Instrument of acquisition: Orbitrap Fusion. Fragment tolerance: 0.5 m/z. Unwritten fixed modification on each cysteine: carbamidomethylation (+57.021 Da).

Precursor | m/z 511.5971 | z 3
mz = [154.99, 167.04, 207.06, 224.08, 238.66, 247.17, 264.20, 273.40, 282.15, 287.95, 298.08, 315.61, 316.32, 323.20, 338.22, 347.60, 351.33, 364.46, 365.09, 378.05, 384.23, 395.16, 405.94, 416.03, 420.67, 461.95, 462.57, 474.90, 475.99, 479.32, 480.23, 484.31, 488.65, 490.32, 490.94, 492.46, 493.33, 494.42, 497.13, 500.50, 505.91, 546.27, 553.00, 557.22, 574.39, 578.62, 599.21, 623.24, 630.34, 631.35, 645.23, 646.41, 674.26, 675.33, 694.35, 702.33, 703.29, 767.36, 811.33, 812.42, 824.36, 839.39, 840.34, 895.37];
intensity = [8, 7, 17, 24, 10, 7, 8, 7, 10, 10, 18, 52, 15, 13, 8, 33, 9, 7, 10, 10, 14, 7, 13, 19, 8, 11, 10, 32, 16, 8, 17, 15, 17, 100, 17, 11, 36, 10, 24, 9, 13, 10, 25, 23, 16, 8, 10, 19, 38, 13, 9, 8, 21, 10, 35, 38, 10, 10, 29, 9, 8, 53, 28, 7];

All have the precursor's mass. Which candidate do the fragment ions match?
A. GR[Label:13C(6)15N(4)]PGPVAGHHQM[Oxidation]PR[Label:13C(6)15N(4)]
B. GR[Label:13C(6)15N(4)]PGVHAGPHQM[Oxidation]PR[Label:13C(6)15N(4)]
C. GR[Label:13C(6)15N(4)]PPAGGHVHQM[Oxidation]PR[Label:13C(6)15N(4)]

A
Compare the matched b and y ions: 21 for A, 13 for B and 13 for C.

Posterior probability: 0.99
Ions assigned: y2 (282.15); y4 (557.22); y5 (694.35); y5²⁺ (347.60); b2 (224.08); b7 (645.23); b7²⁺ (323.20); b8 (702.33); b9 (839.39); b9²⁺ (420.67); b10²⁺ (488.65); b11²⁺ (553.00); y1-H2O (167.04); b2-NH3 (207.06); a6 (546.27); b8+i (703.29); b9+i (840.34)